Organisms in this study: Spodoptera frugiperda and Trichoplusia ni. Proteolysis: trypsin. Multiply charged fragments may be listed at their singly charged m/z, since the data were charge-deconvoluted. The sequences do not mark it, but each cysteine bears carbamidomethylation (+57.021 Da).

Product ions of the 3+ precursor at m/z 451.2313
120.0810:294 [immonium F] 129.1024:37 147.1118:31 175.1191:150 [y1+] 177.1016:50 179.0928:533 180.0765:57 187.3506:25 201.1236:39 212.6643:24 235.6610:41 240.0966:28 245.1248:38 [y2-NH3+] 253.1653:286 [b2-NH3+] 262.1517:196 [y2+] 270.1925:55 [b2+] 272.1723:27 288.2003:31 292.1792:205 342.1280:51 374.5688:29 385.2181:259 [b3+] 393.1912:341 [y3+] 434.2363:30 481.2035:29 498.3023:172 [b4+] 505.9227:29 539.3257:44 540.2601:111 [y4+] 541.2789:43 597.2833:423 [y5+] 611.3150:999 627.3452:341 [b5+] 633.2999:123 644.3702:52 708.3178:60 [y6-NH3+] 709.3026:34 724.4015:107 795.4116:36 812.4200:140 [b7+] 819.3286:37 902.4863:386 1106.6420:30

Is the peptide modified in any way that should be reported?
No modification to report.

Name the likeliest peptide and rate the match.
LRDLEQGFMSR (near certain)

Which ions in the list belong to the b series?
b2, b3, b4, b5 and b7.

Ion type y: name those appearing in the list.
y1, y2, y3, y4 and y5.

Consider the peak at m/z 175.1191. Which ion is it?
It is y1+ at m/z 175.1191: the last residue (R), charge 1+.

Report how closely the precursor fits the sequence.
The expected m/z is 451.2311, making the error +0.5 ppm.